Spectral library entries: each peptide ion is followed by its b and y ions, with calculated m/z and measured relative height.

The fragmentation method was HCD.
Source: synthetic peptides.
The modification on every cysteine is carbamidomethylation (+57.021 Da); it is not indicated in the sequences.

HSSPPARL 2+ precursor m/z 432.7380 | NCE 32
225.098   45 b2+, 277.176   3 y5++, 312.130   5 b3+, 367.191   22 b7++, 456.293   7 y4+, 553.346   46 y5+, 640.378   64 y6+, 727.410   100 y7+

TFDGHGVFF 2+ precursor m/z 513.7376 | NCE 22
166.086   100 y1+, 249.123   26 b2+, 313.155   52 y2+, 357.664   6 b7++, 364.150   2 b3+, 431.198   12 b8++, 463.214   5 y8++, 615.252   4 b6+,
663.325   4 y6+, 714.321   70 b7+, 778.352   78 y7+, 861.389   78 b8+, 925.420   9 y8+

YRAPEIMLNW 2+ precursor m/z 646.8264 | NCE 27
205.097   43 y1+, 319.140   53 y2+, 365.698   3 b6++, 391.209   3 b3+, 431.218   15 b7++, 432.224   8 y3+, 487.760   11 b8++, 488.262   4 b4+,
544.781   5 b9++, 563.265   5 y4+, 617.304   19 b5+, 730.388   51 b6+, 861.429   95 b7+, 973.481   2 y8+, 974.513   100 b8+, 1088.556   80 b9+

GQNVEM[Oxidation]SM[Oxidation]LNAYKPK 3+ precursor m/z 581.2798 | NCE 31
147.113   5 y1+, 186.087   92 b2+, 244.166   100 y2+, 300.130   27 b3+, 303.684   2 y5++, 360.706   4 y6++, 372.261   29 y3+, 399.199   9 b4+,
417.248   2 y7++, 490.765   5 y8++, 528.241   2 b5+, 534.281   12 y9++, 535.324   21 y4+, 606.361   28 y5+, 607.799   20 y10++, 672.320   40 y11++,
675.277   1 b6+, 720.404   47 y6+, 721.855   27 y12++, 778.876   47 y13++, 833.488   26 y7+, 909.344   3 b8+, 980.523   6 y8+, 1022.428   5 b9+,
1067.555   16 y9+, 1214.591   5 y10+, 1343.633   7 y11+

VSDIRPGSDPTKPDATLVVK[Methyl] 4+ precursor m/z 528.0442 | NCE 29
161.128   2 y1+, 187.108   11 b2+, 260.197   1 y2+, 302.135   1 b3+, 428.761   12 y8++, 492.808   7 y9++, 565.653   3 y16+++, 591.858   50 y11++,
603.347   41 y17+++, 627.328   4 b12++, 641.690   39 y18+++, 644.434   3 y6+, 670.700   100 y19+++, 759.461   3 y7+, 769.925   5 y15++, 856.514   47 y8+,
984.609   2 y9+

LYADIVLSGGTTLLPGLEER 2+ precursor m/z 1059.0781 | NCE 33
175.119   13 y1+, 277.155   22 b2+, 304.162   18 y2+, 348.192   7 b3+, 433.204   6 y3+, 463.219   42 b4+, 546.288   2 y4+, 576.303   15 b5+,
603.310   5 y5+, 675.371   12 b6+, 700.362   100 y6+, 788.455   3 b7+, 813.446   22 y7+, 875.487   1 b8+, 926.531   10 y8+, 1027.578   11 y9+,
1128.626   7 y10+, 1185.647   15 y11+, 1242.669   40 y12+, 1329.701   58 y13+, 1442.785   45 y14+, 1541.853   21 y15+, 1654.937   2 y16+, 1769.964   1 y17+

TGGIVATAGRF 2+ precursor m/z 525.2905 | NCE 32
159.076   12 b2+, 166.086   9 y1+, 216.098   48 b3+, 322.187   1 y2+, 329.182   21 b4+, 379.209   5 y3+, 428.250   6 b5+, 450.246   11 y4+,
551.294   36 y5+, 622.331   82 y6+, 721.399   100 y7+, 834.483   5 y8+, 891.505   10 y9+, 948.526   4 y10+

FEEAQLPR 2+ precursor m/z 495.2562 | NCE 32
175.119   4 y1+, 272.172   21 y2+, 277.118   28 b2+, 292.679   1 y5++, 385.256   13 y3+, 406.161   5 b3+, 513.314   14 y4+, 584.352   39 y5+,
713.394   100 y6+, 842.437   30 y7+

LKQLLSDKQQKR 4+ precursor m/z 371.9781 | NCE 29
175.119   12 y1+, 242.186   7 b2+, 297.167   4 y7+++, 303.214   5 y2+, 334.861   2 y8+++, 344.217   33 y5++, 370.245   15 b3+, 401.730   16 y6++,
431.272   14 y3+, 445.246   100 y7++, 457.940   10 y11+++, 483.329   18 b4+, 501.788   21 y8++, 558.330   6 y9++, 559.331   23 y4+, 622.359   3 y10++,
687.426   5 y5+, 802.453   2 y6+, 889.485   2 y7+

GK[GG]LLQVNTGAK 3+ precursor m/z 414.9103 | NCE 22
147.113   8 y1+, 218.150   2 y2+, 245.635   4 y5++, 263.671   11 b4++, 275.171   10 y3+, 295.169   7 y6++, 300.167   21 b2+, 327.700   20 b5++,
359.198   8 y7++, 376.219   22 y4+, 377.235   6 b6++, 413.251   76 b3+, 415.740   5 y8++, 490.262   79 y5+, 513.291   3 b9++, 526.335   32 b4+,
589.330   100 y6+, 593.351   3 y10++, 654.393   38 b5+, 717.389   66 y7+, 753.462   4 b6+, 830.473   4 y8+, 943.557   2 y9+

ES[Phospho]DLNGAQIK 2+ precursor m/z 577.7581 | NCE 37
147.113   68 y1+, 260.197   40 y2+, 297.048   4 b2+, 388.255   17 y3+, 412.075   3 b3+, 459.293   20 y4+, 516.314   90 y5+, 630.357   100 y6+,
743.441   13 y7+, 858.468   5 y8+

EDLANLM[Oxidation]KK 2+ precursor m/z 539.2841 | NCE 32
147.113   32 y1+, 245.077   100 b2+, 275.208   28 y2+, 325.189   10 y5++, 358.161   25 b3+, 360.707   32 y6++, 417.249   66 y7++, 422.243   29 y3+,
429.198   5 b4+, 474.763   27 y8++, 535.327   37 y4+, 543.241   2 b5+, 649.370   77 y5+, 720.407   99 y6+, 833.491   27 y7+, 931.455   10 b8+,
948.518   9 y8+